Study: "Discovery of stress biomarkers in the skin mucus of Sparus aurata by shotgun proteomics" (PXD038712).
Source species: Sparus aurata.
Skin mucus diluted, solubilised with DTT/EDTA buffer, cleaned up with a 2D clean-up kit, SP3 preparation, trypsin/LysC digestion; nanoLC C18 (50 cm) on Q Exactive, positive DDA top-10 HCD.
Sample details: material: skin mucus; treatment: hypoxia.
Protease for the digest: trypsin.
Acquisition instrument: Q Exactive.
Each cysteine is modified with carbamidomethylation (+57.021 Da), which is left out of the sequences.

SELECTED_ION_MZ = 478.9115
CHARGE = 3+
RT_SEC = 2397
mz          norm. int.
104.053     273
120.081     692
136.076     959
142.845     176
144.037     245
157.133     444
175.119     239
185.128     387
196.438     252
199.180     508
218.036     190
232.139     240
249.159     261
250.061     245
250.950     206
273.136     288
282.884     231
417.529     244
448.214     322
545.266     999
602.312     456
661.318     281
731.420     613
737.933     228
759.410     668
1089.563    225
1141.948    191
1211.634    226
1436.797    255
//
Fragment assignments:
175.12 y1 +R
232.14 y2 +G
448.21 y4 +SE
545.27 y5 +P
273.14 y5++
661.32 y12++
759.41 b7
731.42 a7
104.05 imm(M)
120.08 imm(F)
ID: LSSRPAFMPSEGR
Estimated confidence: confident, 99%
Next best: n/a
Share of listed intensity explained: 44%; Backbone bonds with an ion: 6 of 12; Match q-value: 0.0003; Protein match: Actinin alpha 4 (ACTN4, A0A671W9K9); Residues: 422-434; Neutral mass: 1433.713 Da